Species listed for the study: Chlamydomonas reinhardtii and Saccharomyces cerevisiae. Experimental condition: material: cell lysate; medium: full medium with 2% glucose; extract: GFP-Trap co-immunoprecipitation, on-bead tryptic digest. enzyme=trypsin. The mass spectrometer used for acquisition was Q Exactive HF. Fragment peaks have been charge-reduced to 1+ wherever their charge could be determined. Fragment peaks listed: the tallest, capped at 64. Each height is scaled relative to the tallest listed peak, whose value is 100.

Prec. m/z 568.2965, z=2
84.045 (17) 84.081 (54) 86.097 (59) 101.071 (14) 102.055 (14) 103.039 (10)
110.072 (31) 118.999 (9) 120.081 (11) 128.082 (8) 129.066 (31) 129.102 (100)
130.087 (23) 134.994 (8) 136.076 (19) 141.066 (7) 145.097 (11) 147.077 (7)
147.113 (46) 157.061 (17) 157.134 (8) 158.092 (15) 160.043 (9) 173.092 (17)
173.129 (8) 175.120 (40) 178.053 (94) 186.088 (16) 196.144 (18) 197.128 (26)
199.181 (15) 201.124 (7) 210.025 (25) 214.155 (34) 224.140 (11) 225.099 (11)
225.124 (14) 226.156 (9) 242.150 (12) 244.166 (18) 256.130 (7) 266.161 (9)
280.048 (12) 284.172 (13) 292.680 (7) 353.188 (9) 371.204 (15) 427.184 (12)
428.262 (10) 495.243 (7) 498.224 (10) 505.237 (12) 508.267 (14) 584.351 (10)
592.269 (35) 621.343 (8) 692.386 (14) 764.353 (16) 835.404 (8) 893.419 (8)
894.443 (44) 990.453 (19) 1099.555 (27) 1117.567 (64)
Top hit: QLSDALHSHK (prob. 99%)
Elemental formula: C48H78N16O16; Calculated monoisotopic mass: 1134.5782 Da; Precursor error: +0.2 ppm; Intensity explained: 43%; Backbone bonds with an ion: 7 of 9; From protein: Glycine dehydrogenase (decarboxylating), mitochondrial (GCV2, P49095); Residues: 296-305; Order not shown by the fragments: Q1-L2, S3-D4
Explained peaks:
ion	m/z
Imm-Q-NH3	84.045
Imm-K-NH3	84.081
Imm-L/I	86.097
a1	101.071
Imm-H	110.072
y1-H2O	129.102
y1-NH3	130.087
y1	147.113
a2	214.155
b2-H2O	224.140
b2-NH3	225.124
b2	242.150
y2-H2O	266.161
y2	284.172
y3	371.204
b4-NH3	427.184
b9++	495.243
b5-NH3	498.224
y4	508.267
y5	621.343
y6	692.386
y8	894.443